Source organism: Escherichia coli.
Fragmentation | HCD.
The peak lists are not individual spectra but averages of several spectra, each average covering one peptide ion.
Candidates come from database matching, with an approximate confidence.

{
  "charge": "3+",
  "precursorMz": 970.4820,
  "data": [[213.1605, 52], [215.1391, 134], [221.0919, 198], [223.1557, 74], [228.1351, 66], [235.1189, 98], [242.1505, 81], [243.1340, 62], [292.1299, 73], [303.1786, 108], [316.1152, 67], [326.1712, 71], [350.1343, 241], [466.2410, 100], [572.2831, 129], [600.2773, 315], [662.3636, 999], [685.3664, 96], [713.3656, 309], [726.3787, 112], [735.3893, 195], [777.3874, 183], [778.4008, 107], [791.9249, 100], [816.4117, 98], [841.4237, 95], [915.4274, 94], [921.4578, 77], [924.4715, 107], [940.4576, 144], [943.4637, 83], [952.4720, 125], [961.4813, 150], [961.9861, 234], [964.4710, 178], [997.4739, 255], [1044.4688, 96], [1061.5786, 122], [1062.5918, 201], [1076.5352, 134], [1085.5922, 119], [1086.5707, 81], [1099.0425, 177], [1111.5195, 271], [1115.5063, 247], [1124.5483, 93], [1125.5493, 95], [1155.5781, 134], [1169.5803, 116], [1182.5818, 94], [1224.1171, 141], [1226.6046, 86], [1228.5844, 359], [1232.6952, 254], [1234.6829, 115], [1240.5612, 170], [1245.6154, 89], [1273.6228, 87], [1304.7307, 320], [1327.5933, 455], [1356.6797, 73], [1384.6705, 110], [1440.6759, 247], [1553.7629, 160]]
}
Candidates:
- GYEIHISDEALKLLSENGYDPVYGAR (confidence 0.99)
Cleavages seen: 20 of 25
Protein: Chaperone protein ClpB (clpB, P63284)
Location: 790-815
Species: Escherichia coli
Order not fixed by the main ion series: G1-Y2, S7-D8, P21-V22, G24-R26
Identified fragments:
y3	303.1786
y4	466.2410
y6	662.3636
y7	777.3874
y8	940.4576
y9	997.4739
y10	1111.5195
y11	1240.5612
y12	1327.5933
y13	1440.6759
y14	1553.7629
y15(2+)	841.4237
y20(2+)	1099.0425
y21(2+)	1155.5781
y22(2+)	1224.1171
b2	221.0919
b3	350.1343
b5	600.2773
b6	713.3656
b8	915.4274
b9	1044.4688
b10	1115.5063
b11	1228.5844
b12	1356.6797
b13(2+)	735.3893
b14(2+)	791.9249
b20(2+)	1124.5483
b13-18(2+)	726.3787
a5	572.2831
a6	685.3664
parent-18(3+)	964.4710
internal EI-28	215.1391
internal EI	243.1340
internal YGA	292.1299
internal DEA	316.1152
y7+i	778.4008